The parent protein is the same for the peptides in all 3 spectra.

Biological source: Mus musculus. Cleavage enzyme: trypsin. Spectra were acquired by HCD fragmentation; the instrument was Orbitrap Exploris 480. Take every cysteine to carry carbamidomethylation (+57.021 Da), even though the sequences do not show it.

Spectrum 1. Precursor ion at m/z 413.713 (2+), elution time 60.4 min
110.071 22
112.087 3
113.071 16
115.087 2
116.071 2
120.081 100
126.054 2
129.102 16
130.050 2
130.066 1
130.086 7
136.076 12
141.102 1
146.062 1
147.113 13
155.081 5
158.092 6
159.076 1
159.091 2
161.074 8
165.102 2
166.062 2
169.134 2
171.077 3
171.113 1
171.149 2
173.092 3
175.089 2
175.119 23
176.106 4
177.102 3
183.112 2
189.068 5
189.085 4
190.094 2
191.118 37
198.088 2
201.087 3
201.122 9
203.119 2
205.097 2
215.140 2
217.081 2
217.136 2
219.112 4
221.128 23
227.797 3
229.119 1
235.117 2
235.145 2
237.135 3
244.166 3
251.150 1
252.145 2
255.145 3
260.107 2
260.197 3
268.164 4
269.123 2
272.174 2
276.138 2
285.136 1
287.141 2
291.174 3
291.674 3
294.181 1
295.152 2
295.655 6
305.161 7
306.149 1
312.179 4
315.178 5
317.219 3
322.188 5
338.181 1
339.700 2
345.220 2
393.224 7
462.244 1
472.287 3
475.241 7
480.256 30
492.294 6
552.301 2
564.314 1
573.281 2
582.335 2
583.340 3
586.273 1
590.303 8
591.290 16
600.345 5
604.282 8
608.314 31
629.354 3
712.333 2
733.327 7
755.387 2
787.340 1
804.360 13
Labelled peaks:
175.119  y(1)
322.188  y(2)
393.224  y(3)
480.256  y(4)
608.314  y(5)
755.387  y(6)
219.112  b(2)
158.092  y(1)-NH3
305.161  y(2)-NH3
462.244  y(4)-H2O
590.303  y(5)-H2O
591.290  y(5)-NH3
295.655  y(5)-H2O(2+)
191.118  a(2)
159.076  int(SA)
112.087  imm. R-NH3
120.081  imm. F
Suggested sequence: AFQSAFR, almost certain
Probable co-eluting peptide: TFGMAEEYHR, 3+, precursor 414.18. Ions: y(2) 312.179, y(3) 475.241, y(4) 604.282, y(5) 733.327, y(6) 804.360

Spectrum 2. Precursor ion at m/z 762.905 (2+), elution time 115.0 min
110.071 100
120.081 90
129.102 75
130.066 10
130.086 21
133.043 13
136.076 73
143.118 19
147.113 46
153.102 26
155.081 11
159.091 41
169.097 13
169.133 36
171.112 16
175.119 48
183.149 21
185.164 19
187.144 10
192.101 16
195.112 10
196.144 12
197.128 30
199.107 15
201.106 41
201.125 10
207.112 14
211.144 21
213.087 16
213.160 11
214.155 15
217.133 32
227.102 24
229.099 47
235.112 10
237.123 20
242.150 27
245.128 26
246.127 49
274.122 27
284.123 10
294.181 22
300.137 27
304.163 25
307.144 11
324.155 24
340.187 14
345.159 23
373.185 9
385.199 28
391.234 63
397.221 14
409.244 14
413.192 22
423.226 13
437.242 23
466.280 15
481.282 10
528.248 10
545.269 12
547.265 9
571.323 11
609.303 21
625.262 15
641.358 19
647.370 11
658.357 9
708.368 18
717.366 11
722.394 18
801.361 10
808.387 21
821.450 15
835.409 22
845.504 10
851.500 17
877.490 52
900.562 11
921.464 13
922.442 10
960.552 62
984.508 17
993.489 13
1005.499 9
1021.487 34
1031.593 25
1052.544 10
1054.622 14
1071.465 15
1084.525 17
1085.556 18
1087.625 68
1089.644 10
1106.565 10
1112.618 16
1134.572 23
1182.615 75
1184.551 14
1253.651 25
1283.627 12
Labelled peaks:
147.113  y(1)
294.181  y(2)
391.234  y(3)
1112.618  y(9)
413.192  b(4)
835.409  b(8)
1021.487  b(9)
1134.572  b(10)
129.102  y(1)-H2O
130.086  y(1)-NH3
385.199  a(4)
993.489  a(9)
397.221  int(PLW)
423.226  int(PDPL)
609.303  int(PDPLW)
110.071  imm. H
120.081  imm. F
159.091  imm. W
Suggested sequence: GFAHPDPLWIPFK, almost certain
Probable co-eluting peptide: CLAPTYLGEFSLR, 2+, precursor 763.88. Ions: y(1) 175.119, b(2) 274.122, b(3) 345.159, y(6) 708.368, y(7) 821.450, y(8) 984.508, y(9) 1085.556, y(10) 1182.615, y(11) 1253.651

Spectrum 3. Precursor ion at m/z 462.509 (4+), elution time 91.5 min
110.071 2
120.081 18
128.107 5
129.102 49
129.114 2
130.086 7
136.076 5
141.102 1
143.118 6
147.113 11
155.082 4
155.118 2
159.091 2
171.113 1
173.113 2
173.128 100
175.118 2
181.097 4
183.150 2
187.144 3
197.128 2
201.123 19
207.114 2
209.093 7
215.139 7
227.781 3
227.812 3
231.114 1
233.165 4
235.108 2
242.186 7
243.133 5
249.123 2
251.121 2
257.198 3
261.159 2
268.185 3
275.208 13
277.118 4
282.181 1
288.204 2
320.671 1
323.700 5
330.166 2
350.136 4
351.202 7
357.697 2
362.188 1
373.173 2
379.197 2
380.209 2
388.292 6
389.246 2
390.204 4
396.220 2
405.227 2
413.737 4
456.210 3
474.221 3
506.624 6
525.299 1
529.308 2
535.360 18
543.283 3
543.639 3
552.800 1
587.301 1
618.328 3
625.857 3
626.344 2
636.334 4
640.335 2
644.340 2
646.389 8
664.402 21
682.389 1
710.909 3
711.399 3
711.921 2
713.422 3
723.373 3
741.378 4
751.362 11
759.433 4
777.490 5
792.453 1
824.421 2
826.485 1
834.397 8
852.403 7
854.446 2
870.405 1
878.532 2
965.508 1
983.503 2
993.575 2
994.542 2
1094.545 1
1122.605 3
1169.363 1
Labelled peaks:
147.113  y(1)
275.208  y(2)
388.292  y(3)
535.360  y(4)
268.185  y(4)(2+)
664.402  y(5)
777.490  y(6)
389.246  y(6)(2+)
878.532  y(7)
993.575  y(8)
1122.605  y(9)
625.857  y(10)(2+)
682.389  y(11)(2+)
710.909  y(12)(2+)
759.433  y(13)(2+)
506.624  y(13)(3+)
201.123  b(2)
330.166  b(3)
129.102  y(1)-H2O
130.086  y(1)-NH3
257.198  y(2)-H2O
646.389  y(5)-H2O
323.700  y(5)-H2O(2+)
552.800  y(9)-H2O(2+)
173.128  a(2)
143.118  int(GL-CO)
155.082  int(PG)
171.113  int(GL)
187.144  int(TL-CO)
197.128  int(TL-H2O)
215.139  int(TL)
233.165  int(FL-CO)
242.186  int(LK)
243.133  int(IE)
249.123  int(EF-CO)
261.159  int(FL)
277.118  int(EF)
373.173  int(KED)
390.204  int(LEF)
474.221  int(KEDT)
120.081  imm. F
Suggested sequence: SIEPGLKEDTLEFLKK, almost certain

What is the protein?
Condensin complex subunit 1 (Ncapd2, Q8K2Z4).

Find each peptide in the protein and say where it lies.
AFQSAFR (43-49), SIEPGLKEDTLEFLKK (72-87), GFAHPDPLWIPFK (846-858).

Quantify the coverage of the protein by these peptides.
The coverage comes to 36 of 1392 residues, or 3%.